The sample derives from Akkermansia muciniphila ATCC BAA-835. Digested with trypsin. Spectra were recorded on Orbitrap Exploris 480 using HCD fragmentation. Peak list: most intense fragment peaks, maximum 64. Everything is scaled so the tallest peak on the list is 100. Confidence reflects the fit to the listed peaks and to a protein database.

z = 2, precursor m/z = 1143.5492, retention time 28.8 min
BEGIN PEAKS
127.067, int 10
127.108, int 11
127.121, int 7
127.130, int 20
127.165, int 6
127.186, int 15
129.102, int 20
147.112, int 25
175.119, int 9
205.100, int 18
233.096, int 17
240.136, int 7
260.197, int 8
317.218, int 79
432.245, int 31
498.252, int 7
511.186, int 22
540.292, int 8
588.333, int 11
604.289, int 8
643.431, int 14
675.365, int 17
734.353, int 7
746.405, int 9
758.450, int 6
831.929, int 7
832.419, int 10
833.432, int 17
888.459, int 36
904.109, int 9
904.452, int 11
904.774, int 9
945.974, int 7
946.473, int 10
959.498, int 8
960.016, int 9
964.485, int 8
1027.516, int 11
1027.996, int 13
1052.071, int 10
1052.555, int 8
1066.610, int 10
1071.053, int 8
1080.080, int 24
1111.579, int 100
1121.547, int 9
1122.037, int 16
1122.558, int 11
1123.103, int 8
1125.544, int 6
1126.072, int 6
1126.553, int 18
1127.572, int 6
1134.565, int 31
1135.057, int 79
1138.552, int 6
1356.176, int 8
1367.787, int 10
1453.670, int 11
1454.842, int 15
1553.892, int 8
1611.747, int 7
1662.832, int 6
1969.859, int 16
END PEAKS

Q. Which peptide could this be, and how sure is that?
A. TMYDISNNNRLMSASGVDGIK
Assignment confidence: 99%

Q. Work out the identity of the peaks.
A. 129.102 y1-18, 147.112 y1, 205.100 a2, 233.096 b2, 260.197 y2, 317.218 y3, 432.245 y4, 511.186 b4, 588.333 y6, 675.365 y7, 746.405 y8, 831.929 y16^2+, 833.432 y9, 888.459 y17^2+, 945.974 y18^2+, 946.473 y10-18, 964.485 y10, 1027.516 y19^2+, 1453.670 b12, 1611.747 b14, 1662.832 y16, 1969.859 b18

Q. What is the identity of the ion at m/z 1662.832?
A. The signal at m/z 1662.832 is annotated y16: the last 16 residues (SNNNRLMSASGVDGIK), charge 1+.

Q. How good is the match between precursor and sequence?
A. Theoretical m/z 1143.5463; mass error +2.5 ppm.

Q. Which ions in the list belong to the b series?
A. b2, b4, b12, b14 and b18.

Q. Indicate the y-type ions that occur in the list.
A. y1, y2, y3, y4, y6, y7, y8, y9, y10, y16, y17, y18 and y19.